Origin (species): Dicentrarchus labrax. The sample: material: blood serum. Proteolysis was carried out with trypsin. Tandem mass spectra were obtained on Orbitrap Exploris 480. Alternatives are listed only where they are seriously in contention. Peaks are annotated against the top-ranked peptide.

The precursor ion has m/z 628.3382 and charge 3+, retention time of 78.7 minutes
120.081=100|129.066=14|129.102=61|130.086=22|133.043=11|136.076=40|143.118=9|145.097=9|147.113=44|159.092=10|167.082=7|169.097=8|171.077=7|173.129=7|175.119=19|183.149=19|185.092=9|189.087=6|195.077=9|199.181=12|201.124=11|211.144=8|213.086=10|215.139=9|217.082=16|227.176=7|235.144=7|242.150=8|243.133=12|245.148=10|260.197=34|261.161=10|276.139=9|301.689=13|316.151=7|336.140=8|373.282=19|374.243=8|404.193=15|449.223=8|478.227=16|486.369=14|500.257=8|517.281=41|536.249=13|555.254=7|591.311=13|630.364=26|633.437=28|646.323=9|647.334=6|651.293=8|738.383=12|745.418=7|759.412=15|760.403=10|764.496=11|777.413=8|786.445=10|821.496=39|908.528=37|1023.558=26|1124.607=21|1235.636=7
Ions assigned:
imm. F: 120.081
y1-H2O: 129.102
y1-NH3: 130.086
y1: 147.113
int TD-CO: 189.087
int LL-CO: 199.181
int LE-CO: 215.139
int TD: 217.082
int LL: 227.176
int QL: 242.150
int LE: 243.133
y2: 260.197
int FL: 261.161
b2: 276.139
int GMF: 336.140
y3: 373.282
int FLI: 374.243
b3: 404.193
int GMFL: 449.223
y4: 486.369
b4-NH3: 500.257
b4: 517.281
b5: 630.364
y5: 633.437
b6: 759.412
y7: 821.496
y8: 908.528
y9: 1023.558
y10: 1124.607
y11-H2O: 1235.636
Ranking: {"M[Oxidation]KQLLETDSGMFLILK": 0.99}
Mass error: -0.9 ppm
Backbone bonds with an ion: 13 of 15
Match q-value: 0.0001
Organism: Dicentrarchus labrax
Order not fixed by the main ion series: M1-K2, G10-M11